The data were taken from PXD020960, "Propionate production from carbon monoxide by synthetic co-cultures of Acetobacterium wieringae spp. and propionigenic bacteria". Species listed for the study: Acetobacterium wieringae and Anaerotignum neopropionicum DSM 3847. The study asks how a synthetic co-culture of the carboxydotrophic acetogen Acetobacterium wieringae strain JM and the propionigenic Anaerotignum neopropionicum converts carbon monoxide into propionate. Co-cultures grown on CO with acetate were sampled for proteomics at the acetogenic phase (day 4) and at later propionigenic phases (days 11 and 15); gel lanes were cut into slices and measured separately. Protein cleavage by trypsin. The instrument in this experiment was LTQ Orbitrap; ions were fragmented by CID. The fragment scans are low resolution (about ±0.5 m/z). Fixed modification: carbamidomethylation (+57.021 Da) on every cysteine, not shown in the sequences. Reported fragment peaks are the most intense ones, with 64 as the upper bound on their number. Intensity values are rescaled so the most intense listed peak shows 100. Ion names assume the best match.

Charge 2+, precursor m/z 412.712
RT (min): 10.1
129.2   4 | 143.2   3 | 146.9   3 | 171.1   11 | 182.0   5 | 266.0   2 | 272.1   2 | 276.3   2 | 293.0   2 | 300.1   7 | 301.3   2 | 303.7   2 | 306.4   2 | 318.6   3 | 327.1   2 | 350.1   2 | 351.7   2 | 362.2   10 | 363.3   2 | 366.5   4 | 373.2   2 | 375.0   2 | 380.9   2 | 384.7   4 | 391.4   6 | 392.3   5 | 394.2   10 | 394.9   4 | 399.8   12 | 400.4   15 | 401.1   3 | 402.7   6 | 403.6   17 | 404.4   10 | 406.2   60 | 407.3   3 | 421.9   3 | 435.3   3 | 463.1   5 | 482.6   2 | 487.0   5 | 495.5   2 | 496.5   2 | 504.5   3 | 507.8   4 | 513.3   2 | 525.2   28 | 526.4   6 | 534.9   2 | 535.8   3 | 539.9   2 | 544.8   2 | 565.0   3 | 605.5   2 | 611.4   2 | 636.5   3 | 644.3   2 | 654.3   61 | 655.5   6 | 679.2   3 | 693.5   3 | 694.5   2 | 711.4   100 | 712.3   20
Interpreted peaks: {"362.2": "y3 +SQK", "525.2": "y4 +Y", "654.3": "y5 +E", "711.4": "y6 +G", "171.1": "b2 +IG", "300.1": "b3 +E", "463.1": "b4 +Y", "143.2": "a2", "403.6": "parent-H2O^2+", "363.3": "y3 isotope", "526.4": "y4 isotope", "655.5": "y5 isotope", "712.3": "y6 isotope"}
Match: IGEYSQK
ID confidence: 0.98
Calculated mass: 823.4076 Da; Bonds covered: 4 of 6; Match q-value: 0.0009; Protein's organism: Acetobacterium wieringae